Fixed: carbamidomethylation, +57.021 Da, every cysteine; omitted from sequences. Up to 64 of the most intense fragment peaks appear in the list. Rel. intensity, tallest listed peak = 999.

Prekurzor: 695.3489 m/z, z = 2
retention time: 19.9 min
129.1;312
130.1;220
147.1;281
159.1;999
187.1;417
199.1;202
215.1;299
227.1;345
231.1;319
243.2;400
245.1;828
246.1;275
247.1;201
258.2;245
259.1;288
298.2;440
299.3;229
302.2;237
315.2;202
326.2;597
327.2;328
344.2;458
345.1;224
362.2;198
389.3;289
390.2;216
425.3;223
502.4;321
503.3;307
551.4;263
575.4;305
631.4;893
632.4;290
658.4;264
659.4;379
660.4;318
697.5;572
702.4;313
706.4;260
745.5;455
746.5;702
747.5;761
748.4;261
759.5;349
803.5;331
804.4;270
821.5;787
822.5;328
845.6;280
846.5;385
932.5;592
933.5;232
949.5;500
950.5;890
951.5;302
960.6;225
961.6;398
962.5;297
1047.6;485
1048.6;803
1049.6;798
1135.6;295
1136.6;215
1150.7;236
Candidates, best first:
1) EDVSDVSGVLNQK	90%
Formula: C57H96N16O24 | Precursor mass error: +3.5 ppm | Bond coverage: 7 of 12 | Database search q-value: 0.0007 | Species: Nitrosopumilus maritimus | Observed mass: 1388.683 Da | Order not shown by the fragments: E1-D2, S4-V6, G8-V9, N11-Q12
Peaks accounted for: 129.1 is y1-H2O, 147.1 is y1, 227.1 is b2-H2O, 245.1 is b2, 258.2 is y2-NH3, 326.2 is b3-H2O, 344.2 is b3, 389.3 is y3, 502.4 is y4, 658.4 is y6, 745.5 is y7

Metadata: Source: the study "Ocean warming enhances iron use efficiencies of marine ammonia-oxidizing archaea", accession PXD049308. Sample species: Nitrosopumilus maritimus SCM1. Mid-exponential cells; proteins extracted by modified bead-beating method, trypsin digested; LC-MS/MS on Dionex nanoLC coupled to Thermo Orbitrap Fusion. The sample: strain: SCM1; material: whole cells; medium: trace metal clean medium with 1 mM ammonia. Enzyme used for proteolysis: trypsin. Tandem mass spectra were obtained on Orbitrap Fusion. Fragments were measured at unit resolution, so match them within 0.5 m/z.